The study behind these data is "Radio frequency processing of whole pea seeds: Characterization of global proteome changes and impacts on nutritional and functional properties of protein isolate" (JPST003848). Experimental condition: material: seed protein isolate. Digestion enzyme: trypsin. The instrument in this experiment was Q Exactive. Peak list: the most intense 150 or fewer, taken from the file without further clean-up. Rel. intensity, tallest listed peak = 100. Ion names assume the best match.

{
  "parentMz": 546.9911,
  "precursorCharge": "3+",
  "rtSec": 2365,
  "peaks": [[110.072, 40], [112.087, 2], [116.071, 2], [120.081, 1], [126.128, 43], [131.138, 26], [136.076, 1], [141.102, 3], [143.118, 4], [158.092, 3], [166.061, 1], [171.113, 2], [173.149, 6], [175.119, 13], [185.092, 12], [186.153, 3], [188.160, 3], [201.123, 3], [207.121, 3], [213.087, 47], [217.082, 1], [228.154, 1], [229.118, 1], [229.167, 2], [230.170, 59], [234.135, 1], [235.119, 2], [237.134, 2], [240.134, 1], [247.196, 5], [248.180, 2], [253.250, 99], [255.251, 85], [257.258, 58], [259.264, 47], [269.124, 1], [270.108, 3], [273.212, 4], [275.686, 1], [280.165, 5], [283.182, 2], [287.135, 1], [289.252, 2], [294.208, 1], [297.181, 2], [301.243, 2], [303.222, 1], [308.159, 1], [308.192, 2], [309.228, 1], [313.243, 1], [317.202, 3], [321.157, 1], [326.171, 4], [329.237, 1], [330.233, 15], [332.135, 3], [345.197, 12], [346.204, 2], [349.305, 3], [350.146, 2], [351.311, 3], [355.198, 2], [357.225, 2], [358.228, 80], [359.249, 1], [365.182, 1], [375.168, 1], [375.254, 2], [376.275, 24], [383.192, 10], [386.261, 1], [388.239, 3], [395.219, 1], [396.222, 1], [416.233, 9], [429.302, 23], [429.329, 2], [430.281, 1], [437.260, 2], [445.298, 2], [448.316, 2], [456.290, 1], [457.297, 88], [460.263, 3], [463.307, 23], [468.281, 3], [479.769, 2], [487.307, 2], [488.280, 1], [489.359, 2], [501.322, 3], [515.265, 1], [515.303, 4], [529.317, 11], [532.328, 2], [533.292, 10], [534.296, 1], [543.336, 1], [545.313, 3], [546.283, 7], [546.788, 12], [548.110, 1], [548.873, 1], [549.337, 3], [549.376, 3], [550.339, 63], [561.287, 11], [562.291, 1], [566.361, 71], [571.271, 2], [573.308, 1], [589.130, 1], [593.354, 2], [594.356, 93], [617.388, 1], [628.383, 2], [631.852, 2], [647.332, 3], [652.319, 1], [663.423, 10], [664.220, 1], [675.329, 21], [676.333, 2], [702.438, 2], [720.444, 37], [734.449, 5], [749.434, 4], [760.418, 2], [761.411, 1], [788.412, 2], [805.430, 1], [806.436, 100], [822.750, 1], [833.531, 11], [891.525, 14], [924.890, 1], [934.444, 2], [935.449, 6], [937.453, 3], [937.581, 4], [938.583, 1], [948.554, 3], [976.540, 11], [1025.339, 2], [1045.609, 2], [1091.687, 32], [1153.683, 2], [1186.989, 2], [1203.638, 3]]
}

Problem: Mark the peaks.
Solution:
Imm-H	110.072
reporter	126.128
reporter	131.138
internal-IG-CO	143.118
internal-IG	171.113
internal-PD-CO	185.092
internal-IS	201.123
internal-PD	213.087
internal-DI	229.118
whole tag	230.170
internal-HP	235.119
internal-VH	237.134
internal-PDI	326.171
a1	330.233
internal-HPD	350.146
b1	358.228
y1-NH3	359.249
y1	376.275
internal-PDIG	383.192
a2	429.302
y2-H2O	445.298
b2	457.297
b6++	460.263
y2	463.307
b7-H2O++	479.769
y3-H2O	532.328
b8++	545.313
y3	550.339
a3	566.361
b3	594.356
y4	663.423
y5-H2O	702.438
y5	720.444
b5	806.436
y6	833.531
y7	948.554
b7	976.540
y8	1045.609

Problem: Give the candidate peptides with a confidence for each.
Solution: [TMT6plex]-QVHPDIGISSK[TMT6plex]
Confidence: 99%

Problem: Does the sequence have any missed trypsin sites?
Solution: No.

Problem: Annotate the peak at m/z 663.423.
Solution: The peak at m/z 663.423 is y4: the last 4 residues (ISSK), charge 1+.